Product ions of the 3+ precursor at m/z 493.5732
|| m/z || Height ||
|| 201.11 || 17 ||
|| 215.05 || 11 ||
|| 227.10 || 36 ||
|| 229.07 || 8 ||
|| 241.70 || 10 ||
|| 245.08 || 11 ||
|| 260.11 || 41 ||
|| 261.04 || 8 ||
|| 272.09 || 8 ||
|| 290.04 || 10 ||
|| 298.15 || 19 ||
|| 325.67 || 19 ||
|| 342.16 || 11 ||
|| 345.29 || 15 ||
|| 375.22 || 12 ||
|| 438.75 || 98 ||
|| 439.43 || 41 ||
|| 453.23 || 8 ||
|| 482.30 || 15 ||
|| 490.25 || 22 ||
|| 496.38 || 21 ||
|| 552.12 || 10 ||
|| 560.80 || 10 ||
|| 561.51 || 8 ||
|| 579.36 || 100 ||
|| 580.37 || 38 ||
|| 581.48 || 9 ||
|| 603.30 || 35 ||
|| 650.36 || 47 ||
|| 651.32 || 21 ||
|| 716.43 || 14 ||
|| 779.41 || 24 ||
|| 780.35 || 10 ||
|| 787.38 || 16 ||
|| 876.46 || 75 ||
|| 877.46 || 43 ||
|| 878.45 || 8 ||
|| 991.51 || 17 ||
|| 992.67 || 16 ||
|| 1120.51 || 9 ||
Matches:
1. GMAVEDPEAPHGLR - 99%
Modifications: none | Elemental formula: C62H99N19O21S | Monoisotopic mass: 1477.6984 Da | Error: -0.4 ppm | Explained intensity: 68% | Bonds covered: 9 of 13 | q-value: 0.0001 | Neutral mass: 1477.698 Da
Peak labels: y5 at 579.36 | y8^2+ at 438.75 | y8 at 876.46 | y6 at 650.36 | y8 isotope at 877.46 | b3 at 260.11 | y5 isotope at 580.37 | b6 at 603.30 | y7 at 779.41 | b10-H2O^2+ at 490.25 | y9^2+ at 496.38 | y6 isotope at 651.32 | y9 at 991.51 | y4 at 482.30 | y3 at 345.29 | y10^2+ at 560.80 | y7 isotope at 780.35 | y4^2+ at 241.70 | y10 at 1120.51

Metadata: The sample under study is from Arabidopsis thaliana. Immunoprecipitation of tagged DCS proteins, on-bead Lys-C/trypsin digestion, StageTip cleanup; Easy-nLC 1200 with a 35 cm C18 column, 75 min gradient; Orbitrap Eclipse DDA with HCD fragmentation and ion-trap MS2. Conditions of this sample: genotype: DCS5 overexpression (YFP tag); treatment: immunoprecipitation bait DCS5 (YFP tag). Enzymatic digestion was performed using trypsin. Ion dissociation was performed by HCD. Low-resolution MS/MS; allow 0.5 m/z on fragment masses.